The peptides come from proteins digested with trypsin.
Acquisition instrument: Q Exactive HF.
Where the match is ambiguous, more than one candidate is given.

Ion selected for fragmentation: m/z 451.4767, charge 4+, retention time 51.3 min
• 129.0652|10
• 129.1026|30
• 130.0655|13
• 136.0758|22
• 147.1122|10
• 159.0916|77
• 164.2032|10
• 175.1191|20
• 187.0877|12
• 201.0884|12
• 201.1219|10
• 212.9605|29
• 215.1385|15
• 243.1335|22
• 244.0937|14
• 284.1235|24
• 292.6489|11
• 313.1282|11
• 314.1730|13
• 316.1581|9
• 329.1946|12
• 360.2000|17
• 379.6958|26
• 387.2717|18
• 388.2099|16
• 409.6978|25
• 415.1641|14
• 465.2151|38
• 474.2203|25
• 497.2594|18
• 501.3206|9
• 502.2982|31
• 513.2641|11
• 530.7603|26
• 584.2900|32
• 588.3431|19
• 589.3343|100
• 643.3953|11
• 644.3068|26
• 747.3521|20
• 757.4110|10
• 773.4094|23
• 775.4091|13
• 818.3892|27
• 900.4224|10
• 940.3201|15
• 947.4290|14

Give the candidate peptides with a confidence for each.
TKPADMVIEAYSHGQR
ID confidence: 99%

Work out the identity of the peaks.
Y immonium = 136.0758; y1 = 175.1191; PAD internal = 284.1235; y5++ = 292.6489; IEA internal = 314.1730; y3 = 360.2000; y7++ = 409.6978; PADM internal = 415.1641; y8-H2O++ = 465.2151; y8++ = 474.2203; y4 = 497.2594; b5 = 513.2641; y9++ = 530.7603; y5 = 584.2900; b6 = 644.3068; y6 = 747.3521; y7 = 818.3892; y8 = 947.4290

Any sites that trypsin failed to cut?
No missed sites.